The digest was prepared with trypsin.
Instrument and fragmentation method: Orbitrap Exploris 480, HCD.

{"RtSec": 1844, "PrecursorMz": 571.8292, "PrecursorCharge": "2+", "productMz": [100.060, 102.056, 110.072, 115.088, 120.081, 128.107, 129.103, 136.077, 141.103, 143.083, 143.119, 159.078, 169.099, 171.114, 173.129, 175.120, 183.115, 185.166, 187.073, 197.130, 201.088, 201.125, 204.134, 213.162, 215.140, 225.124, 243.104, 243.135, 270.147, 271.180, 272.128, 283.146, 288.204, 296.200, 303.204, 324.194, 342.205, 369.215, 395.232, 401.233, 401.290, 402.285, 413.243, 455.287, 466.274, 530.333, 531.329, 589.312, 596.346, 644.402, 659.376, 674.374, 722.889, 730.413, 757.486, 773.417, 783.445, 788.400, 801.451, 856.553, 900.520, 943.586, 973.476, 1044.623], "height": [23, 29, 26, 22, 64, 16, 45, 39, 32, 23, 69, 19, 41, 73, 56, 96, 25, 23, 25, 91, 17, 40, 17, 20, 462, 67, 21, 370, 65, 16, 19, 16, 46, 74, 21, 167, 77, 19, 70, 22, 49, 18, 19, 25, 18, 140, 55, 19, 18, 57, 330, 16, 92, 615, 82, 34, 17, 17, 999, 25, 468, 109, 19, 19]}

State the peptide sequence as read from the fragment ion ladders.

The precursor appears at m/z 571.8292 with charge 2+; its neutral mass is 1141.644 Da.

Beginning at water plus a proton (19.018), read the y ions from the C-terminus:
y1 175.120: +156.102 = R
y2 288.204: +113.084 = L/I
y3 401.290: +113.086 = L/I
y4 530.333: +129.043 = E
y5 659.376: +129.043 = E
y6 730.413: +71.037 = A
y7 801.451: +71.038 = A
y8 900.520: +99.069 = V
Delta (MH+ - last y): 242.13 = a gap that may be E + L/I, or K + N (this step gives no order)

b series | from N-terminus | start H+ (1.007):
b2 243.135: +242.128 = a gap that may be E + L/I, or K + N (this step gives no order)
b3 342.205: +99.070 = V
b4 413.243: +71.038 = A

So far the sequence reads (242.128 Da)VAAEELLR, with masses in place of the unread parts. Leu and Ile weigh the same, so both are written L.

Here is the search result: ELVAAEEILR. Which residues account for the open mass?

EL accounts for the 242.128 gap (calc. 242.127).
Whole peptide: calculated 1141.634 Da, measured 1141.644.

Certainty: 0.99
What each peak is:
a1: 102.056
int AA-CO: 115.088
int AA: 143.083
int VA-CO: 143.119
int VA: 171.114
y1: 175.120
int LV-CO: 185.166
int AE: 201.088
int LV: 213.162
a2: 215.140
b2-H2O: 225.124
b2: 243.135
y2-NH3: 271.180
int AAE: 272.128
y2: 288.204
b3-H2O: 324.194
b3: 342.205
b4-H2O: 395.232
y7^2: 401.233
y3: 401.290
b4: 413.243
b5-H2O: 466.274
y4: 530.333
y5: 659.376
y6: 730.413
y7-H2O: 783.445
y7: 801.451
y8: 900.520
Probable second peptide in the scan: VTSVLIEVVGK (2+, m/z 572.36): b2 201.125, y2 204.134, y3 303.204, y6 644.402, y7 757.486, y8 856.553, y9 943.586